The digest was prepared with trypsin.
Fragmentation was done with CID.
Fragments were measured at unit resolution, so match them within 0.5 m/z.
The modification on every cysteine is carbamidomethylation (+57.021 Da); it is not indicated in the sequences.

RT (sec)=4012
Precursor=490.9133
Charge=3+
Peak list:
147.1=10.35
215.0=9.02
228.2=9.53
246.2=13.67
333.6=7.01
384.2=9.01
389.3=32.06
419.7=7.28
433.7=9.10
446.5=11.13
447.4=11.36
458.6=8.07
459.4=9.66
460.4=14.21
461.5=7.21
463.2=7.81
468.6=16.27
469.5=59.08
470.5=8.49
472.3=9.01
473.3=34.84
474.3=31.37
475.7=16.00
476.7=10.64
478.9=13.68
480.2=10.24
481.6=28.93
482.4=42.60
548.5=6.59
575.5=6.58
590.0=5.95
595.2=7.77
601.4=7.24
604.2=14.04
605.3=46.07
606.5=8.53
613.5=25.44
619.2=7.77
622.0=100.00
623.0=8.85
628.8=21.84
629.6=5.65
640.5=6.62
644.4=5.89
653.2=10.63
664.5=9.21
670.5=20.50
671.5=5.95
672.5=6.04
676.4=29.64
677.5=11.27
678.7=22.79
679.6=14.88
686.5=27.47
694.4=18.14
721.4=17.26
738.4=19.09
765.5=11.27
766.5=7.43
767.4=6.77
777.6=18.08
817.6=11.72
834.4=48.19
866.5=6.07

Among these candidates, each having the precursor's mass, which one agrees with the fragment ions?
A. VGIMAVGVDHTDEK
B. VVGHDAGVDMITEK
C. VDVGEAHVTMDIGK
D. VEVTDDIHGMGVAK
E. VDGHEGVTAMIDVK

Answer E: VDGHEGVTAMIDVK. Matched ions (b and y): 7 for A, 4 for B, 5 for C, 3 for D and 15 for E.

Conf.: 99%
Interpreted peaks: {"y1": 147.1, "y2": 246.2, "y4": 474.3, "y5": 605.3, "y6": 676.4, "y7": 777.6, "y7(2+)": 389.3, "y12(2+)": 628.8, "y13(2+)": 686.5, "b6": 595.2, "b7": 694.4, "b9": 866.5, "b9(2+)": 433.7, "b12(2+)": 613.5, "y2-H2O": 228.2, "y5 M+1": 606.5, "y6 M+1": 677.5}